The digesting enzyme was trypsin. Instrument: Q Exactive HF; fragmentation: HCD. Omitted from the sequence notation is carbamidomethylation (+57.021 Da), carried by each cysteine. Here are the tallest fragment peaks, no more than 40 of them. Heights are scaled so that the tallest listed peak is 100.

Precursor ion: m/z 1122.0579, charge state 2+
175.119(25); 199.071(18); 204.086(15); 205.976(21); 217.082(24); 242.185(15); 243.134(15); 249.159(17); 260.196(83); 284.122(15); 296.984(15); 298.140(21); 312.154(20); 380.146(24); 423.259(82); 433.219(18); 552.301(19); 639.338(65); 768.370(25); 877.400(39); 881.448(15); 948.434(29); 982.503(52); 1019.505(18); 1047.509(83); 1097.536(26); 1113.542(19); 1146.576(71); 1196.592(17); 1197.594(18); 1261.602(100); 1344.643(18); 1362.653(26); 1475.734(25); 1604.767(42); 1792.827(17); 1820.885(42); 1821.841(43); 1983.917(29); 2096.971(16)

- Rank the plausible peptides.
  EFREVSEAVVDTLESEYLK (0.99)

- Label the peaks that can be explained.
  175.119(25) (?); 199.071(18) (int(SE-H2O)); 204.086(15) (?); 205.976(21) (?); 217.082(24) (int(SE)); 242.185(15) (y2-H2O+); 243.134(15) (int(LE)); 249.159(17) (?); 260.196(83) (y2+); 284.122(15) (?); 296.984(15) (?); 298.140(21) (?); 312.154(20) (?); 380.146(24) (int(SEY)); 423.259(82) (y3+); 433.219(18) (b3+); 552.301(19) (y4+); 639.338(65) (y5+); 768.370(25) (y6+); 877.400(39) (b7+); 881.448(15) (y7+); 948.434(29) (b8+); 982.503(52) (y8+); 1019.505(18) (?); 1047.509(83) (b9+); 1097.536(26) (y9+); 1113.542(19) (p-NH3++); 1146.576(71) (b10+); 1196.592(17) (y10+); 1197.594(18) (y10+ M+1); 1261.602(100) (b11+); 1344.643(18) (b12-H2O+); 1362.653(26) (b12+); 1475.734(25) (b13+); 1604.767(42) (b14+); 1792.827(17) (?); 1820.885(42) (b16+); 1821.841(43) (?); 1983.917(29) (b17+); 2096.971(16) (b18+)

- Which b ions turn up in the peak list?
  b3, b7, b8, b9, b10, b11, b12, b13, b14, b16, b17 and b18.

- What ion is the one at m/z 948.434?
  Peak m/z 948.434 -> b8+: the first 8 residues (EFREVSEA), charge 1+.

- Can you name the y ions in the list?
  y2, y3, y4, y5, y6, y7, y8, y9 and y10.